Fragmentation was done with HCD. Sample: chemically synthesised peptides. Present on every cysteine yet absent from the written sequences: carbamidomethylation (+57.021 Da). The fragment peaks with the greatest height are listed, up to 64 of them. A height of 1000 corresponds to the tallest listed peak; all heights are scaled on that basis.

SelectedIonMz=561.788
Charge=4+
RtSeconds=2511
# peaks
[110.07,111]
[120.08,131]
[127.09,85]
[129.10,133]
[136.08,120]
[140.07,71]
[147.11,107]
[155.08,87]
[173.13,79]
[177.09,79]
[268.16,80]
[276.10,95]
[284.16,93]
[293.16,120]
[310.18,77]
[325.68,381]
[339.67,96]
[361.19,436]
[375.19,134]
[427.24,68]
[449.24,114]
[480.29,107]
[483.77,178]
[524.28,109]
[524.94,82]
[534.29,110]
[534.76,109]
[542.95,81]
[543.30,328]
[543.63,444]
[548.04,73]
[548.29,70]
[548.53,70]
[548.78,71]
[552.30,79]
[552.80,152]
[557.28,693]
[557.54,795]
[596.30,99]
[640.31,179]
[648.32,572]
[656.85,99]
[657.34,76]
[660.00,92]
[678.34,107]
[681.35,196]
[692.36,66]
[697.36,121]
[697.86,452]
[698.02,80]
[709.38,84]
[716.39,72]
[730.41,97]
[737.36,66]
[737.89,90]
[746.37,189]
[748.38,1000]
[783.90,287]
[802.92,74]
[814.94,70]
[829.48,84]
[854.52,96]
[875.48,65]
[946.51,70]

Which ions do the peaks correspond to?
147.11 (y1) | 310.18 (y2) | 480.29 (y4) | 640.31 (y5) | 648.32 (y11^2) | 697.86 (y12^2) | 748.38 (y13^2) | 783.90 (y14^2) | 697.36 (y18^3) | 155.08 (b2) | 268.16 (b3) | 678.34 (b6) | 339.67 (b6^2) | 375.19 (b7^2) | 746.37 (b14^2) | 802.92 (b15^2) | 129.10 (y1-H2O) | 737.36 (b14-H2O^2) | 127.09 (a2) | 557.28 (parent-H2O^4) | 557.54 (parent-NH3^4) | 110.07 (H immonium) | 136.08 (Y immonium)

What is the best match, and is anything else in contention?
GPLHCLATVAREEGLCGLYK
How sure: 0.99
Runners-up: none in contention